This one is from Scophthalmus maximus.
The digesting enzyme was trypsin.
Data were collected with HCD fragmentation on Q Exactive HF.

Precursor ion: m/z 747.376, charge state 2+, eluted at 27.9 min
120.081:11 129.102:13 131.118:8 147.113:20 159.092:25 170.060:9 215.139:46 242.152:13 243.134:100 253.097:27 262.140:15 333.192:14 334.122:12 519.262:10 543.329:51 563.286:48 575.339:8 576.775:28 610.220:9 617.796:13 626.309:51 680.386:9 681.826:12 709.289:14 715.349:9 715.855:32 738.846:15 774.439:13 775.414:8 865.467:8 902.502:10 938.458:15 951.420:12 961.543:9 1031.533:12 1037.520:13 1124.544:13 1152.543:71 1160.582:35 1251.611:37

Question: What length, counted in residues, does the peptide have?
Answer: Residue count: 13.

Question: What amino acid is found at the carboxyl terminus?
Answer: K, lysine.

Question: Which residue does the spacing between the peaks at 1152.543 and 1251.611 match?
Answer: Spacing 99.068 -> valine (V), residue mass 99.068.

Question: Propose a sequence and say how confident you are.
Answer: IEVN(deam)GDNAHPLWK (very high, 99%)

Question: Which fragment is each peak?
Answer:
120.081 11 ?
129.102 13 y1-H2O+
131.118 8 ?
147.113 20 y1+
159.092 25 immonium W
170.060 9 ?
215.139 46 a2+
242.152 13 ?
243.134 100 b2+
253.097 27 ?
262.140 15 ?
333.192 14 y2+
334.122 12 ?
519.262 10 y9++
543.329 51 y4+
563.286 48 ?
575.339 8 ?
576.775 28 y10++
610.220 9 ?
617.796 13 y11-NH3++
626.309 51 y11++
680.386 9 y5+
681.826 12 y12-H2O++
709.289 14 ?
715.349 9 ?
715.855 32 ?
738.846 15 ?
774.439 13 ?
775.414 8 ?
865.467 8 y7+
902.502 10 ?
938.458 15 ?
951.420 12 b9+
961.543 9 ?
1031.533 12 ?
1037.520 13 y9+
1124.544 13 ?
1152.543 71 y10+
1160.582 35 ?
1251.611 37 y11+